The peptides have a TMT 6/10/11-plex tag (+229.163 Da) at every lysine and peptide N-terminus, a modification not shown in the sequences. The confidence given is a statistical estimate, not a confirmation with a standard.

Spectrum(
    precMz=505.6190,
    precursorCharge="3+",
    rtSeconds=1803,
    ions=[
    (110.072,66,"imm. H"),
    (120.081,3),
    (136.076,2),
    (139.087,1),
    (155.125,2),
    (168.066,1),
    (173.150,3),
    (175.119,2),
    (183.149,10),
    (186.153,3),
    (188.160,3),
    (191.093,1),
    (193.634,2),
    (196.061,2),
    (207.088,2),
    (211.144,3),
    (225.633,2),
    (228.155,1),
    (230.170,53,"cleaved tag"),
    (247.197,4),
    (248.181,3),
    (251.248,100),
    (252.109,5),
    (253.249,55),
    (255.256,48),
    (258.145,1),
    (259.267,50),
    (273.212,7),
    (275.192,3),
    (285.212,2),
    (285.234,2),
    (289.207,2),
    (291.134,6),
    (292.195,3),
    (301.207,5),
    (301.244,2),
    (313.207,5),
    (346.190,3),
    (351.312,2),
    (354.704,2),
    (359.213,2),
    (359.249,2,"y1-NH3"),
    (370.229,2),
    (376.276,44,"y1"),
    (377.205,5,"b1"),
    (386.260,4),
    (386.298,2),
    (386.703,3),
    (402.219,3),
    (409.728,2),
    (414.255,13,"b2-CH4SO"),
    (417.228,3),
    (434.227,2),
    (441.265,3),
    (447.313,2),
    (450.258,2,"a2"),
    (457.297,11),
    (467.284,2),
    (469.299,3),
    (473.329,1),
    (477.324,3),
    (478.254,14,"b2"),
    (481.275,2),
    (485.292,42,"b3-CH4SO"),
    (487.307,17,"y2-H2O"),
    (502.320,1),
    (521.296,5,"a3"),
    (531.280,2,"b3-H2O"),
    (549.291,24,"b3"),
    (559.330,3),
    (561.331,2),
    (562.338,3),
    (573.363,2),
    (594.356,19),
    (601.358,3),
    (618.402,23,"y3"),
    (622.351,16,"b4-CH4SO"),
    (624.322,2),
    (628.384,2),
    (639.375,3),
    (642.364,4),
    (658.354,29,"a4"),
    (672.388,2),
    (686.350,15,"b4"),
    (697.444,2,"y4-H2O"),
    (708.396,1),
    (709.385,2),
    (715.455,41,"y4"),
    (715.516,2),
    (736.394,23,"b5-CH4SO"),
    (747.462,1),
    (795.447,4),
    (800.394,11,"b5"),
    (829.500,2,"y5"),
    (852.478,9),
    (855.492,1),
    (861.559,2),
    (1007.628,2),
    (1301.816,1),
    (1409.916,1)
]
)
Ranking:
* M[+15.9949]TAHNPLEK (almost certain)
Mods: oxidation on M1
Calculated monoisotopic mass: 1513.8328 Da
Cleavages seen: 7 of 8
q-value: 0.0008
Protein match: Late embryogenesis abundant group 1 protein (A0A8J9T0C6)
Taxon: Lathyrus oleraceus
Residues the ladder does not order: L7-E8

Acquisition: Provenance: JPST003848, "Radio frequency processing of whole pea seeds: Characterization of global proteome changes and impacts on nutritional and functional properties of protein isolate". Species sampled: Lathyrus oleraceus subsp. oleraceus. Experimental condition: material: seed protein isolate. Protease: trypsin. Data acquired on Q Exactive.